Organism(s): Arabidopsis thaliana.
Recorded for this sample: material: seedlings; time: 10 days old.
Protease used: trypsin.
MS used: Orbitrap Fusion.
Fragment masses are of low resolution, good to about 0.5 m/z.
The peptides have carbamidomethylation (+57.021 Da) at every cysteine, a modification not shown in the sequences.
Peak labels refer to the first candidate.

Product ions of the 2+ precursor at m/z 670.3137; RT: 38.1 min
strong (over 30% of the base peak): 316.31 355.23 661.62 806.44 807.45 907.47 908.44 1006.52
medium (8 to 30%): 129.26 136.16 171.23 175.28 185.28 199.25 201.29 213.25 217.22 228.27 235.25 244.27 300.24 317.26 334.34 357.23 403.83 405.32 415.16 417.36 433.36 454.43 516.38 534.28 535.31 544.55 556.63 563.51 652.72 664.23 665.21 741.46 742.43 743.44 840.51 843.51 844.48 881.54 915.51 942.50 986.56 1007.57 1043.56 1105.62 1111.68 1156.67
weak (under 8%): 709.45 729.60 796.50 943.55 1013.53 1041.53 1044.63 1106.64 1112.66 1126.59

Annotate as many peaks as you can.
175.28 is y1, 217.22 is b2-H2O, 235.25 is b2, 316.31 is b3-H2O, 334.34 is b3, 355.23 is y5²⁺, 403.83 is y6²⁺, 405.32 is a4, 433.36 is b4, 454.43 is y7²⁺, 516.38 is b5-H2O, 534.28 is b5, 661.62 is precursor-H2O²⁺, 709.45 is y5, 742.43 is b7-H2O, 743.44 is b7-H2O isotope, 806.44 is y6, 807.45 is y6 isotope, 907.47 is y7, 908.44 is y7 isotope, 1006.52 is y8, 1007.57 is y8 isotope, 1105.62 is y9, 1106.64 is y9 isotope

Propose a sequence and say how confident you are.
FSVVTPEEM(+15.99)ER
How sure: secure, 99%

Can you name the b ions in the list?
b2, b3, b4 and b5.